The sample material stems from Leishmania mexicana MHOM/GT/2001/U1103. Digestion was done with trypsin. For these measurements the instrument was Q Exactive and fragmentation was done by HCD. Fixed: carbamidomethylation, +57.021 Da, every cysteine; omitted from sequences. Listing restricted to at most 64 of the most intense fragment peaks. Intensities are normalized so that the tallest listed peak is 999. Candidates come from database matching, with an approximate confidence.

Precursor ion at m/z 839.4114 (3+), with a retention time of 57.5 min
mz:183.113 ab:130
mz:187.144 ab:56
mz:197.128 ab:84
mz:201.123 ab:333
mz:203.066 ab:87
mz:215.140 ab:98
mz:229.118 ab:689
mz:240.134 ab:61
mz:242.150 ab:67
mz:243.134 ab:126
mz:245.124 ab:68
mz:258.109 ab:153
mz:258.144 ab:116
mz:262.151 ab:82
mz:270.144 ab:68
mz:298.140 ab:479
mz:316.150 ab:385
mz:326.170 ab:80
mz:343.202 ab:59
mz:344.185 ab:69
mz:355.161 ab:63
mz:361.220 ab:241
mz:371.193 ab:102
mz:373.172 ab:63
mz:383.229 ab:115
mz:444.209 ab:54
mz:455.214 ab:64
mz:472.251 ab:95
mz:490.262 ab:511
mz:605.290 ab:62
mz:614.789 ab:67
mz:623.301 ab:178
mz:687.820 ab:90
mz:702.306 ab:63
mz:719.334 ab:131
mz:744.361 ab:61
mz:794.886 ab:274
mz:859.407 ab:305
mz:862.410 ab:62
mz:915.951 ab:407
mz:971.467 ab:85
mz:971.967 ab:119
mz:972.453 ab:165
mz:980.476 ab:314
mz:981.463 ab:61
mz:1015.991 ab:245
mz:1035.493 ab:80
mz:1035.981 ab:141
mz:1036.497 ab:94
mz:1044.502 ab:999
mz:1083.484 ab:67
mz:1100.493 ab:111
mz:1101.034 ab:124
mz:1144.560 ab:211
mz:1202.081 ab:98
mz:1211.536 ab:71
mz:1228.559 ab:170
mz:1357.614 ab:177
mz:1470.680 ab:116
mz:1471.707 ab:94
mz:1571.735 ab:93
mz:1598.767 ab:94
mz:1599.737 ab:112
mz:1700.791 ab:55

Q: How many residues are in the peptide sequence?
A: Residue count: 22.

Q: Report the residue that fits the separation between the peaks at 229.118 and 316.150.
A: The spacing of 87.032 matches serine (S), whose residue mass is 87.032.

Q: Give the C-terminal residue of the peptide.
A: The residue is arginine (R).

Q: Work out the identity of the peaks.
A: 262.15 [y2] | 361.22 [y3] | 490.26 [y4] | 605.29 [y5] | 719.33 [y6] | 623.30 [y10²⁺] | 687.82 [y11²⁺] | 744.36 [y12²⁺] | 794.89 [y13²⁺] | 859.41 [y14²⁺] | 915.95 [y15²⁺] | 980.48 [y16²⁺] | 1015.99 [y17²⁺] | 1044.50 [y18²⁺] | 1101.03 [y19²⁺] | 1144.56 [y20²⁺] | 1202.08 [y21²⁺] | 229.12 [b2] | 316.15 [b3] | 245.12 [y2-NH3] | 472.25 [y4-H2O] | 702.31 [y6-NH3] | 971.47 [y8-H2O] | 972.45 [y8-NH3] | 1228.56 [y10-NH3] | 614.79 [y10-NH3²⁺] | 1357.61 [y11-NH3] | 1470.68 [y12-NH3] | 1571.74 [y13-NH3] | 1700.79 [y14-NH3] | 971.97 [y16-NH3²⁺] | 1035.49 [y18-H2O²⁺] | 1035.98 [y18-NH3²⁺] | 298.14 [b3-H2O] | 201.12 [a2] | 187.14 [internal TI-CO] | 197.13 [internal TI-H2O] | 203.07 [internal DS] | 215.14 [internal TI] | 240.13 [internal SLG-H2O] | 242.15 [internal LGA] | 243.13 [internal EL] | 258.11 [internal EQ] | 258.14 [internal SLG] | 371.19 [internal IEQ] | 373.17 [internal DSLG]

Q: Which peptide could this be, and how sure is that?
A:
1. LDSLGAELETIEQQNRNDEVSR, 99%